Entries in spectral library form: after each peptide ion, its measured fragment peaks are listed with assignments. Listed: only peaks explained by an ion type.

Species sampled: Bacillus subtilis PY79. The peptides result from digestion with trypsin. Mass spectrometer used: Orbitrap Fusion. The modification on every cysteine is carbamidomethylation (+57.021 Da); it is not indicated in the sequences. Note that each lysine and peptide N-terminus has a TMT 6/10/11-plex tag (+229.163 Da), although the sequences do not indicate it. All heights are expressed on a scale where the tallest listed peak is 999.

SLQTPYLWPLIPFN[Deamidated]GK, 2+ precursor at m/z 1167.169
```text
    120.081	143 = F immonium
    159.092	124 = W immonium
    230.171	999 = tag ion
    317.203	193 = b1
    374.209	112 = internal PYL
    376.277	189 = y1
    402.293	96 = a2
    430.288	310 = b2
    433.299	699 = y2
    530.351	166 = a3
    548.327	273 = y3
    558.348	465 = b3
    631.399	150 = a4
    659.397	393 = b4
    792.449	606 = y5
    919.515	271 = b6
    1004.598	168 = a7
    1032.598	244 = b7
    1115.673	177 = y8
```
Confidence: very strong, 99%

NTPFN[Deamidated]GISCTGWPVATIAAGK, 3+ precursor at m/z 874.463
```text
    120.081	161 = F immonium
    159.092	378 = W immonium
    230.171	999 = tag ion
    268.167	111 = internal PVA
    344.214	83 = b1
    376.277	341 = y1
    433.299	313 = y2
    445.262	134 = b2
    504.336	274 = y3
    575.374	415 = y4
    688.459	118 = y5
    689.385	169 = b4
    789.508	79 = y6
    804.411	342 = b5
    860.539	123 = y7
    861.434	229 = b6
    946.527	95 = a7
    974.518	108 = b7
    1056.667	353 = y9
    1379.656	116 = b11
```
Confidence: very strong, 99%

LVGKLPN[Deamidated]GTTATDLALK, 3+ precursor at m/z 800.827
```text
    230.171	999 = tag ion
    315.261	180 = a1
    343.256	269 = b1
    376.277	610 = y1
    442.324	125 = b2
    489.362	224 = y2
    560.399	202 = y3
    673.483	215 = y4
    788.512	97 = y5
    856.605	290 = b4
    889.558	115 = y6
    941.695	207 = a5
    960.595	85 = y7
    969.691	255 = b5
    1181.761	606 = b7
    1219.713	142 = y10
    1431.791	120 = y12
    1727.999	415 = b13
    1841.081	148 = b14
    1912.115	129 = b15
    2400.476	473 = parent
```
Confidence: very strong, 98%

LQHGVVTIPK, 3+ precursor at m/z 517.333
```text
    110.071	299 = H immonium
    230.171	727 = tag ion
    315.261	70 = a1
    343.255	90 = b1
    376.277	475 = y1
    471.314	257 = b2
    473.330	894 = y2
    580.378	104 = a3
    608.374	420 = b3
    665.396	999 = b4
    736.468	355 = a5
    764.464	360 = b5
    863.532	78 = b6
    946.564	314 = b7-H2O
```
Confidence: very strong, 99%